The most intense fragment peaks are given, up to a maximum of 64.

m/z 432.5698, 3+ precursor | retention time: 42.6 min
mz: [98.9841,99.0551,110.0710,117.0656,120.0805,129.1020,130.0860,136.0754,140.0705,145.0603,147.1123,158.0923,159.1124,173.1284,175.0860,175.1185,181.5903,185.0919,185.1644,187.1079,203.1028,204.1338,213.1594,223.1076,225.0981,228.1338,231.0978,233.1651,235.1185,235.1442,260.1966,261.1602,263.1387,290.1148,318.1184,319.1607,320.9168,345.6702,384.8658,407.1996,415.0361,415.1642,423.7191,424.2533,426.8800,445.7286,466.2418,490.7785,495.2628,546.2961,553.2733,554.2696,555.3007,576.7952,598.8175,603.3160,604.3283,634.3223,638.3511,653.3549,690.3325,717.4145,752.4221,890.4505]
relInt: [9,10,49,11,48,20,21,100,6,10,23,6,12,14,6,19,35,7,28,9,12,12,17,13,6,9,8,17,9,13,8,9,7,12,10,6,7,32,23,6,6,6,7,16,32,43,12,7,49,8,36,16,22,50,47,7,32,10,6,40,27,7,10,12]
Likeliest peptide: VSEGNHDIALIK, 0.90
PTMs: none
Calculated mass: 1294.6881 Da
Mass error: -0.4 ppm
Matched intensity: 19%
Backbone bonds with an ion: 5 of 11
Source protein: Plasma kallikrein (KLKB1, P03952)
Location: 477-488
Observed mass: 1294.688 Da
Identified fragments: 147.1123 [y1+], 260.1966 [y2+], 490.7785 [y9++], 555.3007 [y10++], 598.8175 [y11++], 187.1079 [b2+], 129.1020 [y1-H2O+], 130.0860 [y1-NH3+], 546.2961 [y10-H2O++], 159.1124 [a2+], 110.0710 [immonium H]
Probably mixed in: GSYVSIHSSGFR/3 at m/z 432.88, with 145.0603 [b2+], 175.1185 [y1+], 466.2418 [y4+], 553.2733 [y5+], 690.3325 [y6+], 890.4505 [y8+]

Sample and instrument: The biological source of the sample is Homo sapiens. Protease: trypsin. Instrument = Orbitrap Eclipse; fragmentation = HCD.